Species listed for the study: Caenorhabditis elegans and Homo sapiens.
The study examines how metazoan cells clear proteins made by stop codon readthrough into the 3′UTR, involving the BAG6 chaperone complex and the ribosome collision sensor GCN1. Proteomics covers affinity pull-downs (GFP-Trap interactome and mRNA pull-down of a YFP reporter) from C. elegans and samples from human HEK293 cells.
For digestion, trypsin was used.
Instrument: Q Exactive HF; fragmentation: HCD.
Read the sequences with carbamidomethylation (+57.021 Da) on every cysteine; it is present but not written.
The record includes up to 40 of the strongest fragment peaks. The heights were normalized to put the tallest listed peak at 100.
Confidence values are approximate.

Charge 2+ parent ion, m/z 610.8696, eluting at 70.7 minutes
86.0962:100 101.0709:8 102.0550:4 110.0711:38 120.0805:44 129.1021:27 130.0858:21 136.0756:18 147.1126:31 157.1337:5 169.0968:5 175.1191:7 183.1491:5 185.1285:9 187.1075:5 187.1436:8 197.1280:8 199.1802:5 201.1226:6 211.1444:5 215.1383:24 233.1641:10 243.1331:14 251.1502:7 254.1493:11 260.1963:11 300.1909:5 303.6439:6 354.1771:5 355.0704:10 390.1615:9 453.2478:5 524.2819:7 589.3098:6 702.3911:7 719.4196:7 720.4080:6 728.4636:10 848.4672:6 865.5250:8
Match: ELLHNIQLLK
How sure: very strong, 99%
Lower-ranked matches: -
Molecular formula: C56H97N15O15
Mass error: -3.4 ppm
Matched intensity: 61%
Cleavages seen: 7 of 9
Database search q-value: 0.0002
Protein match: Progesterone-induced-blocking factor 1 (PIBF1, Q8WXW3)
Neutral mass: 1219.725 Da
What each peak is:
86.0962 100 Imm-L/I
101.0709 8 Imm-Q
102.0550 4 a1
110.0711 38 Imm-H
120.0805 44 ?
129.1021 27 y1-H2O
130.0858 21 y1-NH3
136.0756 18 ?
147.1126 31 y1
157.1337 5 ?
169.0968 5 ?
175.1191 7 ?
183.1491 5 ?
185.1285 9 ?
187.1075 5 ?
187.1436 8 ?
197.1280 8 ?
199.1802 5 ?
201.1226 6 ?
211.1444 5 ?
215.1383 24 a2
233.1641 10 ?
243.1331 14 b2
251.1502 7 internal-LH
254.1493 11 ?
260.1963 11 y2
300.1909 5 ?
303.6439 6 ?
354.1771 5 ?
355.0704 10 ?
390.1615 9 ?
453.2478 5 ?
524.2819 7 ?
589.3098 6 b5-H2O
702.3911 7 b6-H2O
719.4196 7 ?
720.4080 6 b6
728.4636 10 y6
848.4672 6 b7
865.5250 8 y7